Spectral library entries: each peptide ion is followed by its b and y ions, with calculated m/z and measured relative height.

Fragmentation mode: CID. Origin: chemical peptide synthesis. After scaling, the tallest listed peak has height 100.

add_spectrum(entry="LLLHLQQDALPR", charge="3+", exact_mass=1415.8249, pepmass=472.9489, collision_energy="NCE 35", peaks=[(595.836,100,"y10 2+"),(571.320,18,"y5"),(456.293,17,"y4"),(385.256,16,"y3"),(516.795,16,"b9 2+"),(423.763,14,"b7 2+"),(227.175,12,"b2"),(272.172,12,"y2"),(481.277,12,"b8 2+"),(718.461,10,"b6"),(652.378,9,"y11 2+"),(350.193,7,"y6 2+"),(699.378,7,"y6"),(359.734,6,"b6 2+"),(539.294,4,"y9 2+"),(573.338,3,"b10 2+"),(414.222,2,"y7 2+"),(590.402,2,"b5"),(1032.584,2,"b9"),(228.650,1,"y4 2+"),(846.520,1,"b7")])

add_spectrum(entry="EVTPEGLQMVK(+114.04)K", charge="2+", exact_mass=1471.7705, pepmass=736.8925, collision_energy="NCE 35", peaks=[(572.313,100,"y9 2+"),(622.837,42,"y10 2+"),(1143.619,21,"y9"),(389.251,9,"y2"),(917.524,9,"y7"),(747.418,7,"y5"),(619.360,6,"y4"),(488.319,5,"y3"),(1326.672,4,"b11"),(1084.534,3,"b10"),(330.166,2,"b3"),(672.371,2,"y11 2+"),(860.502,2,"y6"),(1244.667,2,"y10"),(229.118,1,"b2"),(556.261,1,"b5"),(726.367,1,"b7"),(854.425,1,"b8"),(985.466,1,"b9"),(1046.566,1,"y8")])

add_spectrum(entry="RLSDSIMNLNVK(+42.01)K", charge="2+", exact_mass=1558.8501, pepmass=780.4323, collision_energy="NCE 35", peaks=[(1243.646,100,"b11"),(1088.613,97,"y9"),(472.251,96,"b4"),(1144.578,46,"b10"),(1413.752,45,"b12"),(317.218,44,"y2"),(1030.535,44,"b9"),(917.451,30,"b8"),(803.408,29,"b7"),(672.367,28,"b6"),(530.330,23,"y4"),(757.457,18,"y6"),(888.497,17,"y7"),(416.287,14,"y3"),(622.327,13,"b11 2+"),(643.414,12,"y5"),(559.283,9,"b5"),(707.380,8,"b12 2+"),(515.771,5,"b9 2+"),(572.793,5,"b10 2+"),(1001.581,5,"y8"),(270.192,4,"b2"),(357.224,4,"b3"),(1203.640,4,"y10"),(1290.672,4,"y11"),(1403.756,4,"y12"),(459.229,2,"b8 2+"),(602.324,2,"y10 2+"),(645.840,2,"y11 2+"),(402.208,1,"b7 2+")])